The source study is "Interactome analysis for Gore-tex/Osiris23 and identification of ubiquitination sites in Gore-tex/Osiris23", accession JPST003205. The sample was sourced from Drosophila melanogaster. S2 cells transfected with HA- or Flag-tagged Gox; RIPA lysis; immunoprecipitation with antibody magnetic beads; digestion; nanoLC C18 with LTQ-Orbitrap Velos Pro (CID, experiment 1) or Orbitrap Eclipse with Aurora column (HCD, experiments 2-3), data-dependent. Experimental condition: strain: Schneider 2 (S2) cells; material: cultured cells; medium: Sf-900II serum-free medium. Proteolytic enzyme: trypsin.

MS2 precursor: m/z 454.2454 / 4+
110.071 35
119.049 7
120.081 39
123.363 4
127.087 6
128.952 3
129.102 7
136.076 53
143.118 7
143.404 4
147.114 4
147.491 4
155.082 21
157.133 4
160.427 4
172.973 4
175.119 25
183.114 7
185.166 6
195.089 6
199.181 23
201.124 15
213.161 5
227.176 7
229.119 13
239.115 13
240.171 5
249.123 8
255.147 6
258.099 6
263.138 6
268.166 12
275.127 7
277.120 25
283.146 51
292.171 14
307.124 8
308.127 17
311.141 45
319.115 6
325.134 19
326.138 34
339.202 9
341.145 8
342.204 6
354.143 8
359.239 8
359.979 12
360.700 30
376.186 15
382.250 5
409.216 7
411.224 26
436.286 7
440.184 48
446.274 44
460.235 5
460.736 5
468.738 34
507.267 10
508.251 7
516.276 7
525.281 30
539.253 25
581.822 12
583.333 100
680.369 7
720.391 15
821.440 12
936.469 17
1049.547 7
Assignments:
175.119: y1
359.239: y3
446.274: y4
583.333: y5
292.171: y5^2
720.391: y6
360.700: y6^2
821.440: y7
411.224: y7^2
936.469: y8
468.738: y8^2
1049.547: y9
525.281: y9^2
581.822: y10^2
311.141: b2
440.184: b3
539.253: b4
516.276: y9-18^2
283.146: a2
185.166: int(VI-28)
199.181: int(IL-28)
201.124: int(EV-28)
213.161: int(VI)
227.176: int(IL)
229.119: int(EV)
239.115: int(TH)
249.123: int(FE-28)
275.127: int(HH)
277.120: int(FE)
342.204: int(EVI)
354.143: int(DTH)
376.186: int(FEV)
110.071: H immonium
120.081: F immonium
136.076: Y immonium
Possible peptides:
- YFEVILIDTHHSAIR, probability 0.99
Modifications: none | Formula: C84H128N22O23 | Monoisotopic mass: 1812.9523 Da | Bond coverage: 12 of 14 | From protein: Large ribosomal subunit protein eL15 (RpL15, O17445) | Organism: Drosophila melanogaster